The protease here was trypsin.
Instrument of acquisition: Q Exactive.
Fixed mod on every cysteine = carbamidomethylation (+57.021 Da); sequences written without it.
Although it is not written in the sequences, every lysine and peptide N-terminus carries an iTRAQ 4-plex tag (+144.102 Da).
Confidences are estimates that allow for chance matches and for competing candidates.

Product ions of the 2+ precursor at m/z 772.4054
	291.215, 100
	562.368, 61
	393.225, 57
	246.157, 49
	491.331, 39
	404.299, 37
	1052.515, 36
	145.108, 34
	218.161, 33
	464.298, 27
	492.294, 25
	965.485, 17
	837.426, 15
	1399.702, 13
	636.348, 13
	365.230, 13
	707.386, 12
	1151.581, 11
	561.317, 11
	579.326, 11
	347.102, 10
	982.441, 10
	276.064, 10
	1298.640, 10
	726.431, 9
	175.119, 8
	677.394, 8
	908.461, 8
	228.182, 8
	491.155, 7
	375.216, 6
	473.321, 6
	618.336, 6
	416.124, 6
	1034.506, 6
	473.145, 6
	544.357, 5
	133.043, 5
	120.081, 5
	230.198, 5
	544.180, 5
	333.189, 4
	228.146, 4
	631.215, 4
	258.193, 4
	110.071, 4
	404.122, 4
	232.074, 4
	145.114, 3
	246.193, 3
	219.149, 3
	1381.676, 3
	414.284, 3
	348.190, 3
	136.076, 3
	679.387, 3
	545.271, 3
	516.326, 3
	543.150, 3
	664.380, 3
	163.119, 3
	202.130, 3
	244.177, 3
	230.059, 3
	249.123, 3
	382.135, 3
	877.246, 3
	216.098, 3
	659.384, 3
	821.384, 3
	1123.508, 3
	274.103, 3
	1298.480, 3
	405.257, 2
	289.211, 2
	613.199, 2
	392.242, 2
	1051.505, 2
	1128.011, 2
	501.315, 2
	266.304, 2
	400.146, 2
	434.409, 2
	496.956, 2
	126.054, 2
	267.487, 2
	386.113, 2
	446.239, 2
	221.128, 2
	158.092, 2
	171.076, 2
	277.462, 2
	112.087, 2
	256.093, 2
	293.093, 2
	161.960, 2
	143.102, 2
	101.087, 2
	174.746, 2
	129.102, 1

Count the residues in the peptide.
Number of residues: 12.

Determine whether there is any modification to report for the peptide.
No, there is none to report.

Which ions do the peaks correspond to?
  291.215 y1 +K
  404.299 y2 +I
  491.331 y3 +S
  562.368 y4 +A
  677.394 y5 +D
  837.426 y6 +C
  908.461 y7 +A
  965.485 y8 +G
  1052.515 y9 +S
  1151.581 y10 +V
  246.157 b1 +T
  393.225 b2 +F
  492.294 b3 +V
  579.326 b4 +S
  636.348 b5 +G
  707.386 b6 +A
  982.441 b8 +CD
  473.321 y3-H2O
  544.357 y4-H2O
  659.384 y5-H2O
  1034.506 y9-H2O
  375.216 b2-H2O
  561.317 b4-H2O
  618.336 b5-H2O
  218.161 a1
  365.230 a2
  464.298 a3
  679.387 a6
  216.098 internal SGA
  232.074 internal AC
  256.093 internal DAS-H2O
  274.103 internal DAS
  276.064 internal CD
  347.102 internal ACD
  404.122 internal GACD
  120.081 F immonium
  133.043 C(cam) immonium
  145.108 cleaved tag

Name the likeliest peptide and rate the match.
TFVSGACDASIK (confidence 0.99)